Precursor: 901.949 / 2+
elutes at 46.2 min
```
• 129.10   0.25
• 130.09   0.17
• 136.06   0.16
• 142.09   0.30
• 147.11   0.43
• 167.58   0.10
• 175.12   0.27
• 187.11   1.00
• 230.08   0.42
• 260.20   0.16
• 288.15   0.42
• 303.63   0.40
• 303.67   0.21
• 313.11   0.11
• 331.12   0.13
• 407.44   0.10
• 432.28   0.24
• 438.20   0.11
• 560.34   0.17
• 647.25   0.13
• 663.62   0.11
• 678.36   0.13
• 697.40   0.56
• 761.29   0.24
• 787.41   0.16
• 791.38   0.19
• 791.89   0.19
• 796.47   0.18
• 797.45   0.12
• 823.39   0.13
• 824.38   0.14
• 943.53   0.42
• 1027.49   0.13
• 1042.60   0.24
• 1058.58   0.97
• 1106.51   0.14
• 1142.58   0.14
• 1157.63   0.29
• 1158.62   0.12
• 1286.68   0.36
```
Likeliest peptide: NDTK[+58.0055]EDVFVHQTAIK 0.75
Neutral mass: 1801.883 Da
Annotated peaks: 129.10 = y_1-H2O; 130.09 = y_1-NH3; 147.11 = y_1; 230.08 = b_2; 260.20 = y_2; 288.15 = internal TK[+58.0055]; 313.11 = b_3-H2O; 331.12 = b_3; 432.28 = y_4; 560.34 = y_5; 697.40 = y_6; 761.29 = b_6; 787.41 = y_13++; 796.47 = y_7; 943.53 = y_8; 1042.60 = y_9; 1106.51 = b_9; 1157.63 = y_10; 1286.68 = y_11

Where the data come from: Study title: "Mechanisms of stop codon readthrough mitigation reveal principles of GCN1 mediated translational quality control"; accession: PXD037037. Species listed for the study: Caenorhabditis elegans and Homo sapiens. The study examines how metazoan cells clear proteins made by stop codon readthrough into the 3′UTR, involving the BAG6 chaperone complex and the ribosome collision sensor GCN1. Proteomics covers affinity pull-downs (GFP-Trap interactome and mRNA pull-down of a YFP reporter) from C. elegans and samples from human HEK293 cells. Protease used: trypsin. Acquired on Q Exactive HF with HCD.